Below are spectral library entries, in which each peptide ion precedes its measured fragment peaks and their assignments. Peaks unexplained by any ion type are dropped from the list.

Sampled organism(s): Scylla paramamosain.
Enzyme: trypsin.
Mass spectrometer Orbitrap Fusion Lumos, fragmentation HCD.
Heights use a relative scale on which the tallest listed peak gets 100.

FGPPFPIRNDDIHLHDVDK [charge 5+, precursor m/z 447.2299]
110.071 49 immonium H
120.081 100 immonium F
129.102 10 y1-H2O+
130.086 9 y1-NH3+
147.113 9 y1+
177.102 5 a2+
181.108 4 y3++
205.097 4 b2+
252.134 3 GPP internal
262.140 9 y2+
302.150 5 b3+
352.162 3 HDV internal
361.208 5 y3+
366.177 7 DIH internal
399.203 9 b4+
432.222 3 y7++
467.188 8 HDVD internal
476.235 6 y4+
503.236 3 HLHD internal
596.315 5 PIRND internal
613.294 8 y5+
711.342 36 PIRNDD internal
726.378 7 y6+
How sure: very strong, 99%

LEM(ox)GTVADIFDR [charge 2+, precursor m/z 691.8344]
102.055 8 immonium E
112.087 4 immonium R-NH3
120.081 20 immonium F
141.066 8 GT-H2O internal
158.092 10 y1-NH3+
159.076 5 GT internal
173.128 7 TV-CO internal
175.119 84 y1+
177.069 4 M(ox)G-CO internal
183.113 5 TV-H2O internal
201.123 9 TV internal
205.064 22 M(ox)G internal
215.139 41 a2+
229.118 5 DI internal
243.134 31 b2+
259.075 18 EM(ox)-H2O internal
263.103 5 FD internal
273.119 11 y2-NH3+
277.085 9 EM(ox) internal
286.140 12 VAD internal
288.101 15 M(ox)GT-H2O internal
290.146 8 y2+
300.156 7 ADI internal
306.112 6 M(ox)GT internal
326.171 6 b3-CH4SO+
372.160 4 b3-H2O+
390.169 4 b3+
420.188 18 y3-NH3+
437.214 19 y3+
533.272 5 y4-NH3+
550.298 100 y4+
648.299 5 y5-NH3+
665.325 39 y5+
719.336 4 y6-NH3+
736.362 84 y6+
835.430 61 y7+
918.469 5 y8-H2O+
936.478 22 y8+
975.489 14 y9-H2O+
993.500 81 y9+
1205.581 6 y11-CH4SO+
How sure: very strong, 99%

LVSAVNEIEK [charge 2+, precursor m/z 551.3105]
129.102 7 y1-H2O+
130.086 3 y1-NH3+
131.082 5 SA-CO internal
141.066 2 SA-H2O internal
143.118 4 AV-CO internal
147.113 7 y1+
159.076 6 SA internal
159.113 2 VS-CO internal
171.113 2 AV internal
185.165 100 a2+
187.108 2 VS internal
213.160 20 b2+
214.118 7 VN internal
215.139 3 EI-CO internal
216.098 3 NE-CO internal
226.082 4 NE-H2O internal
243.134 3 EI internal
244.093 24 NE internal
258.145 16 y2-H2O+
276.156 10 y2+
282.181 4 b3-H2O+
285.156 3 AVN internal
300.192 3 b3+
339.166 2 NEI-H2O internal
343.161 13 VNE internal
353.218 2 b4-H2O+
357.177 11 NEI internal
372.188 6 SAVN internal
389.239 15 y3+
414.198 6 AVNE internal
456.244 3 VNEI internal
486.219 3 NEIE internal
518.282 9 y4+
614.314 6 y5-H2O+
615.297 5 y5-NH3+
632.324 20 y5+
731.393 15 y6+
802.430 9 y7+
871.451 3 y8-H2O+
872.435 2 y8-NH3+
889.462 50 y8+
988.531 5 y9+
How sure: very strong, 99%